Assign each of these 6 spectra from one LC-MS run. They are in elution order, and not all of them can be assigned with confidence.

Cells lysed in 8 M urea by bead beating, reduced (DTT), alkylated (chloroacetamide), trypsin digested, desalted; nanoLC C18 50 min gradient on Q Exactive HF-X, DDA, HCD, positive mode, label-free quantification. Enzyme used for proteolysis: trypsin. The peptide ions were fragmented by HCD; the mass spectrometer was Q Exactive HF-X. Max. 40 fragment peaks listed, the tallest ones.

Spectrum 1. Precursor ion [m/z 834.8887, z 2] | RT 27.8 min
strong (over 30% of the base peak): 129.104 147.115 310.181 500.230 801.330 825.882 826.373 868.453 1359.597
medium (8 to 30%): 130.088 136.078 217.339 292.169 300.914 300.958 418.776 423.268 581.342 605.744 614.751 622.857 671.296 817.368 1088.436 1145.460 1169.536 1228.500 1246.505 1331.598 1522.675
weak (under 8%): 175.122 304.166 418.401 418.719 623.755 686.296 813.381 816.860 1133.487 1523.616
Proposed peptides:
1) GRGNN(deam)GEDGTEGTIYK, 95%
Mods: deamidation on N5
Source protein: Lipid II isoglutaminyl synthase (glutamine-hydrolyzing) subunit GatD (gatD, A0A2X0RZ09)
Observed mass: 1667.763 Da
Ions assigned: y2+ (310.181) | precursor-NH3++ (826.373) | b5+ (500.230) | precursor-H2O++ (825.882) | b14+ (1359.597) | b8+ (801.330) | y1+ (147.115) | y8+ (868.453) | y1-H2O+ (129.104) | y11+ (1169.536) | immonium Y (136.078) | b13-H2O++ (614.751) | y5+ (581.342) | b13+ (1246.505) | b11+ (1088.436) | a14+ (1331.598) | y1-NH3+ (130.088) | y3+ (423.268) | y2-H2O+ (292.169) | b13-H2O+ (1228.500) | b15+ (1522.675) | b14-H2O++ (671.296) | b12+ (1145.460) | b7+ (686.296) | b13++ (623.755)

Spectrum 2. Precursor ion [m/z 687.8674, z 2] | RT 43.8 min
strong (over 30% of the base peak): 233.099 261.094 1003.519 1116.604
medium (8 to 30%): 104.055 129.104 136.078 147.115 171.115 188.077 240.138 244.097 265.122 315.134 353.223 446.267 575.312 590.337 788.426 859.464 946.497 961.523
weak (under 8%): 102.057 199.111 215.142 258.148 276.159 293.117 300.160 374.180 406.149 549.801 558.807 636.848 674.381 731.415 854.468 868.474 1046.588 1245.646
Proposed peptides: unidentified
Observed mass: 1373.720 Da

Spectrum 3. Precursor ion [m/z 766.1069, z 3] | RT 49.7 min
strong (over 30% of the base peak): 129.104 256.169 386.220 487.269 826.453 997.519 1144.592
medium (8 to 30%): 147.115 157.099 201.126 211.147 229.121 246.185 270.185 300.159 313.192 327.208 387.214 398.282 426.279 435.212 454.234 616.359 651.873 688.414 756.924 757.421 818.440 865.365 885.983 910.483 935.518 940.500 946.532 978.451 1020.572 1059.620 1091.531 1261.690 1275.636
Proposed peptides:
1) GVVGLVTTGHITGGGSTLTQQLAK at M+1, 90%
Mods: none
Observed mass: 2295.299 Da (M+1 peak)
Ions assigned: y17-H2O++ (826.453) | a2+ (129.104) | b3+ (256.169) | b2+ (157.099) | y1+ (147.115) | y21++ (1020.572) | y19++ (935.518) | y18++ (885.983) | y2-NH3+ (201.126) | y13+ (1261.690) | b5+ (426.279) | a5+ (398.282) | b4+ (313.192) | y6+ (688.414) | internal-VGL (270.185)

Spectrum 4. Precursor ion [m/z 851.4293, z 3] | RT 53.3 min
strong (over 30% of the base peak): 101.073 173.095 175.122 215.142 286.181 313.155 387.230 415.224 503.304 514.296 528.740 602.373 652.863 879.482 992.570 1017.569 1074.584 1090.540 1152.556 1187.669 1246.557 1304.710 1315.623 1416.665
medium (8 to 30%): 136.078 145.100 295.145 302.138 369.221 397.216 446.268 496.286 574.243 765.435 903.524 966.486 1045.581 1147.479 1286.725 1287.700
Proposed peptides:
1) NEM(ox)ALHFQC(cam)VPSQINYVINTR at M+2, 85%
2) another sequence or form, 15%
Mods: oxidation on M3 and carbamidomethylation on C9
Observed mass: 2551.266 Da (M+2 peak)
Ions assigned: y11+ (1304.710) | y7+ (879.482) | y1+ (175.122) | b10+ (1246.557) | y8+ (992.570) | internal-PSQ (313.155) | y4+ (503.304) | immonium Q (101.073) | y11++ (652.863) | y5+ (602.373) | b9++ (574.243) | y11-NH3+ (1287.700) | internal-PSQ-H2O (295.145) | immonium Y (136.078) | y6+ (765.435) | y11-H2O+ (1286.725) | b9+ (1147.479)

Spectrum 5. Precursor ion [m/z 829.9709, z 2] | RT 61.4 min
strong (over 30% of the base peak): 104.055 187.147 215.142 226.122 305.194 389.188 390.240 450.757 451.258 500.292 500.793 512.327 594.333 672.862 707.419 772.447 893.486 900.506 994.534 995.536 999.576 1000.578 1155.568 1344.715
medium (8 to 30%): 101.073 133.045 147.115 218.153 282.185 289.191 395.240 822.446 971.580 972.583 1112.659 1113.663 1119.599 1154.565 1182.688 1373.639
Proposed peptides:
1) TIVPQVNLIEWSMK at M+1, 55%
2) another sequence or form, 45%
Observed mass: 1657.927 Da (M+1 peak)
Ions assigned: b2+ (215.142) | a2+ (187.147) | y11++ (672.862) | y11+ (1344.715) | immonium M (104.055) | immonium Q (101.073) | y1+ (147.115) | y9+ (1119.599)

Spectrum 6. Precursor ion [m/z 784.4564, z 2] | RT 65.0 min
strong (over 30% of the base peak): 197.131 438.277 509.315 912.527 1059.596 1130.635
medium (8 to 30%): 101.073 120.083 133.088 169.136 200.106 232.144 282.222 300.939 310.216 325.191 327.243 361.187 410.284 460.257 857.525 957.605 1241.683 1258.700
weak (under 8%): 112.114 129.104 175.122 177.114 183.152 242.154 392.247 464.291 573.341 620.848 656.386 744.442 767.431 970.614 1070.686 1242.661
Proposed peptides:
1) (+26)-LGIQAFEPILVEGR, 90%
Mods: an acetaldehyde adduct on the N-terminus
Source protein: DNA-directed RNA polymerase subunit beta' (rpoC, P77839)
Observed mass: 1566.898 Da
Ions assigned: b2+ (197.131) | b4+ (438.277) | b5+ (509.315) | y9+ (1059.596) | y10+ (1130.635) | y8+ (912.527) | b3+ (310.216) | y11+ (1258.700) | y3+ (361.187) | a2+ (169.136) | y2+ (232.144) | immonium Q (101.073) | a4+ (410.284) | internal-QA (200.106) | immonium F (120.083) | y4+ (460.257) | a3+ (282.222) | y5+ (573.341) | y11-H2O++ (620.848) | internal-IQ (242.154) | a1+ (112.114) | b6+ (656.386) | y1+ (175.122) | y7++ (392.247)